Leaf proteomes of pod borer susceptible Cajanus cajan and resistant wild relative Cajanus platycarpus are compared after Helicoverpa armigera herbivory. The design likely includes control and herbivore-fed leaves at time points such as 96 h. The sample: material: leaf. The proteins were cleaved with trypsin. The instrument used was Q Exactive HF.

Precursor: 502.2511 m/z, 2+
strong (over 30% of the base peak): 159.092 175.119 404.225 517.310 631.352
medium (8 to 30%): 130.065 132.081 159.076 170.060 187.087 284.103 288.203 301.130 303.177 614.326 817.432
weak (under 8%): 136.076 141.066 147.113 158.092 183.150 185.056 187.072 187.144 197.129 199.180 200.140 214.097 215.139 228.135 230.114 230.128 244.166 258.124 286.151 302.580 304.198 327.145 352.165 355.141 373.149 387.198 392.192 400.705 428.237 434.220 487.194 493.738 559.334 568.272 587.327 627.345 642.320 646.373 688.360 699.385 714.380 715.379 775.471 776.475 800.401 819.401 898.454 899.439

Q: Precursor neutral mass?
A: The neutral mass is 1002.488 Da, from (m/z − 1.00728) × 2.

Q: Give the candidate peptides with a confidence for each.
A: DAWNITQR
ID confidence: high, 99%

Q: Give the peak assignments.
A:
mz,ion
158.092,y1-NH3
159.076,a2
159.092,immonium W
175.119,y1
187.072,b2
187.144,internal-IT-CO
197.129,internal-IT-H2O
200.140,internal-NI-CO
215.139,internal-IT
228.135,internal-NI
230.114,internal-TQ
230.128,internal-AW-CO
258.124,internal-AW
286.151,y2-NH3
301.130,internal-WN
303.177,y2
355.141,b3-H2O
373.149,b3
387.198,y3-NH3
400.705,y6-NH3^2+
404.225,y3
487.194,b4
493.738,parent-NH3^2+
517.310,y4
614.326,y5-NH3
631.352,y5
800.401,y6-NH3
817.432,y6

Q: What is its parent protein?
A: Alpha-1,4 glucan phosphorylase (KK1_022782, A0A151T017), residues 416 to 423.